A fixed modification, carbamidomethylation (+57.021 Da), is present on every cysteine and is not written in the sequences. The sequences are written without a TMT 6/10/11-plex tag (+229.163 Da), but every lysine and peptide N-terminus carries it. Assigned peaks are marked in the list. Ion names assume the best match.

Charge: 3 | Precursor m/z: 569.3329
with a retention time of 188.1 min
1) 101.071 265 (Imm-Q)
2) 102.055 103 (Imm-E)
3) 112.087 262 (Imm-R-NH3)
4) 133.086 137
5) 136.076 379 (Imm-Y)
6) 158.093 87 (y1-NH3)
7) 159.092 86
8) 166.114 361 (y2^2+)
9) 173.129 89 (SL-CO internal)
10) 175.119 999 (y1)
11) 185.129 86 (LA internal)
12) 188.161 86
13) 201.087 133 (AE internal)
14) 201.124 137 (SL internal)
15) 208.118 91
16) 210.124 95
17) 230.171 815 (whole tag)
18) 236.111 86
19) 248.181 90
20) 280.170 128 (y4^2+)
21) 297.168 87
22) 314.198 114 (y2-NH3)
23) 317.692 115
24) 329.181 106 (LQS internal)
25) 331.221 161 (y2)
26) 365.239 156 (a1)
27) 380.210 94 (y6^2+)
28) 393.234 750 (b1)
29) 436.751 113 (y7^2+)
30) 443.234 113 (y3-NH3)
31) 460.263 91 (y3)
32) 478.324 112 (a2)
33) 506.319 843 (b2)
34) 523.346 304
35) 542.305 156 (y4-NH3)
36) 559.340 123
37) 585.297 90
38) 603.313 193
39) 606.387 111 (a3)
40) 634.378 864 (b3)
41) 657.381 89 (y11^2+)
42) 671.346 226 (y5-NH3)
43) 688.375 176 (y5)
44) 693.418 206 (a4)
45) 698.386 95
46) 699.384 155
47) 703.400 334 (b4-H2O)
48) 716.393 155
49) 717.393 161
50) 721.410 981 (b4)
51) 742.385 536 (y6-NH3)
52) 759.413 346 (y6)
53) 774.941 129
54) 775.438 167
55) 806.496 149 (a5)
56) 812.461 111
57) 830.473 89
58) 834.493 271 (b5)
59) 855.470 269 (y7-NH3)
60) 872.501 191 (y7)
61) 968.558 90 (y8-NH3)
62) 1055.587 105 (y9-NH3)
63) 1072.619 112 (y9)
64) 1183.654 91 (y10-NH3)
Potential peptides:
1. YLQSLLAEVERR [almost certain, 99%]
Chemical formula: C73[13C]4H129N20[15N]O22 | Calculated monoisotopic mass: 1704.9726 Da | Intensity explained: 82% | Backbone bonds with an ion: 11 of 11 | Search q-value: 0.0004 | From protein: Luc7-like protein 3 (Luc7l3, Q5SUF2) | Position in protein: 88-99 | Taxon: Mus musculus | Measured neutral mass: 1704.977 Da | Residues the ladder does not order: none

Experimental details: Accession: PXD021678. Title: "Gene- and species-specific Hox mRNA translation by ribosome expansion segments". The specimen is from Mus musculus. Experimental condition: strain: C3H/10T1/2; material: cell lysate; extract: 4xS1m aptamer RNA pulldown, RNase A eluate. Proteolytic enzyme: trypsin. Acquired on LTQ Orbitrap Elite with HCD.